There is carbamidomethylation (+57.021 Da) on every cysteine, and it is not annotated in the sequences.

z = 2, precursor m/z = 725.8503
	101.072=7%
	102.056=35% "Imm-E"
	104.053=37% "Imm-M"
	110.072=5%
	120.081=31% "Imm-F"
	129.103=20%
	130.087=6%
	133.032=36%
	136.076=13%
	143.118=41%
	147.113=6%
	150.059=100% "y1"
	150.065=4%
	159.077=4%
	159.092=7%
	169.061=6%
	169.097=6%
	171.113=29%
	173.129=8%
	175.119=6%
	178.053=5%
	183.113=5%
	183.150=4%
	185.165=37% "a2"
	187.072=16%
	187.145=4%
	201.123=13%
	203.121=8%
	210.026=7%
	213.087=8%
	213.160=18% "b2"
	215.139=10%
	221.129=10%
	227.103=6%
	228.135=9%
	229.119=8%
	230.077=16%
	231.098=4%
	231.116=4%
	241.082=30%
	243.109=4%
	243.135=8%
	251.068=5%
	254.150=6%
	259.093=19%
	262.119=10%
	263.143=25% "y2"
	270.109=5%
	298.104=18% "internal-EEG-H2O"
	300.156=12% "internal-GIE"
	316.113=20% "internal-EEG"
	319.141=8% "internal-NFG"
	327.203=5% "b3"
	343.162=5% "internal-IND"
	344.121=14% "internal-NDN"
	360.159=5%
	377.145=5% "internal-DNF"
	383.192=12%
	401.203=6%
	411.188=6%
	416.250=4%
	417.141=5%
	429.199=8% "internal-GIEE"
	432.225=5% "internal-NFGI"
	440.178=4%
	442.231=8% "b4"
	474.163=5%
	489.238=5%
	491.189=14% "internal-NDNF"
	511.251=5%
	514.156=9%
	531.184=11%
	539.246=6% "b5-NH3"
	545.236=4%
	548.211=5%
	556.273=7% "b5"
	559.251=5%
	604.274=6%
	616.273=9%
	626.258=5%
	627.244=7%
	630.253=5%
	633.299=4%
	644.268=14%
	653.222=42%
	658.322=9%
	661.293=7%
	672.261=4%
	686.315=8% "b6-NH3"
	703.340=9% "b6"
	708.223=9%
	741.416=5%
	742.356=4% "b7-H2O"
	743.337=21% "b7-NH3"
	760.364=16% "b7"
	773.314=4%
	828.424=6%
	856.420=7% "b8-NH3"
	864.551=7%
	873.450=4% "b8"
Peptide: VINDNFGIEEGLM
ID confidence: near certain
Modified residues: none
Elemental formula: C63H99N15O22S
Error: +3.5 ppm
Specificity: one end was not made by the enzyme

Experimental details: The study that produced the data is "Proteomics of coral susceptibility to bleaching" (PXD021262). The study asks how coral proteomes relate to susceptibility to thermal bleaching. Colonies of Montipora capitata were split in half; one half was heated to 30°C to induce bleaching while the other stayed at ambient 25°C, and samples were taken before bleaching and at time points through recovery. Experimental condition: organism: Montipora capitata; material: coral tissue and skeletal matrix. Peptides were produced with trypsin as the protease. The measurements used Q Exactive as the mass spectrometer and HCD for fragmentation.